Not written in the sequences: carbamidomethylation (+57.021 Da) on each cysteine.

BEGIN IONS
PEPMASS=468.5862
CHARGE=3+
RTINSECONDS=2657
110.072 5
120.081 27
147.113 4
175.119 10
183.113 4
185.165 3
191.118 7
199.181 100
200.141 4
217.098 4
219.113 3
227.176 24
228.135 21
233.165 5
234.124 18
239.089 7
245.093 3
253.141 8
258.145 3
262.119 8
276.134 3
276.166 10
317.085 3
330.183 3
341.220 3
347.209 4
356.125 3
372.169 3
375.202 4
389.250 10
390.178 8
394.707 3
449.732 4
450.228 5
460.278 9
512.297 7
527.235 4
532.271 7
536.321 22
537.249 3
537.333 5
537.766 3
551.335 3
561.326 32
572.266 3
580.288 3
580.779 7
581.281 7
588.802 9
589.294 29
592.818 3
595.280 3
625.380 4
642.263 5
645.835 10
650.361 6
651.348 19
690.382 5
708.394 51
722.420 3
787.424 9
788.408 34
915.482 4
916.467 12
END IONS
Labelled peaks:
m/z 110.072: immonium H
m/z 120.081: immonium F
m/z 175.119: y1
m/z 199.181: a2
m/z 200.141: LN-CO internal
m/z 227.176: b2
m/z 228.135: LN internal
m/z 234.124: NF-CO internal
m/z 262.119: NF internal
m/z 276.134: FQ internal
m/z 276.166: y2
m/z 341.220: b3
m/z 375.202: LNF internal
m/z 389.250: y3
m/z 390.178: NFQ internal
m/z 394.707: y6 2+
m/z 449.732: y7-H2O 2+
m/z 450.228: y7-NH3 2+
m/z 527.235: NFQH internal
m/z 532.271: y8 2+
m/z 536.321: y4
m/z 580.288: y9-H2O 2+
m/z 580.779: y9-NH3 2+
m/z 581.281: y9-NH3 2+ isotope
m/z 589.294: y9 2+
m/z 645.835: y10 2+
m/z 651.348: y5
m/z 788.408: y6
m/z 916.467: y7
Peptide candidates:
  LLNFQHN[Deamidated]FITR 99%
Mods: deamidation on N7; Precursor mass error: +0.7 ppm; Matched intensity: 65%; Protein match: Leucine-rich repeat-containing protein 49 (LRRC49, Q8IUZ0); Location: 116-126; Organism: Homo sapiens; Precursor neutral mass: 1402.737 Da; Order not shown by the fragments: none

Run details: Material from Homo sapiens was analysed. The peptides result from digestion with trypsin. Acquired with HCD fragmentation.